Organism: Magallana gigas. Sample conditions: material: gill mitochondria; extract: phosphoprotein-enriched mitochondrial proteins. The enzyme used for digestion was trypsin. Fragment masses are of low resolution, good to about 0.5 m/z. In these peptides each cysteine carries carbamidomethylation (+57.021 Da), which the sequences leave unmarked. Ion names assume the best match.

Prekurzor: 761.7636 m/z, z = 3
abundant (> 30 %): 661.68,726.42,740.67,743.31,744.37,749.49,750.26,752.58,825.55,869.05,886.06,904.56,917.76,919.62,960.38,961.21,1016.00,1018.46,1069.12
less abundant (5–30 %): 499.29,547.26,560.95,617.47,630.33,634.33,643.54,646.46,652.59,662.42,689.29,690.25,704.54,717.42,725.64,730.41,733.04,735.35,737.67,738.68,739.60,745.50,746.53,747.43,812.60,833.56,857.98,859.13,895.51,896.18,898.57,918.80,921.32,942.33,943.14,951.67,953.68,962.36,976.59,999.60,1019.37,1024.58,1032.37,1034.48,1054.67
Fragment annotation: y5 547.26 | b10++ 560.95 | b11++ 617.47 | y6 634.33 | y7-H2O 717.42 | y7 735.35 | b13++ 739.60 | b15++ 825.55 | b16++ 869.05 | b17++ 904.56 | b18++ 961.21 | b19++ 1018.46 | b20++ 1069.12
Hits:
1. TILKNPQIVLLDEATSALDTK (prob. 99%)
Chemical formula: C101H175N25O34
Precursor mass error: -1.9 ppm
Cleavages seen: 10 of 20
Observed mass: 2282.269 Da
Order not shown by the fragments: T1-L10, D12-E13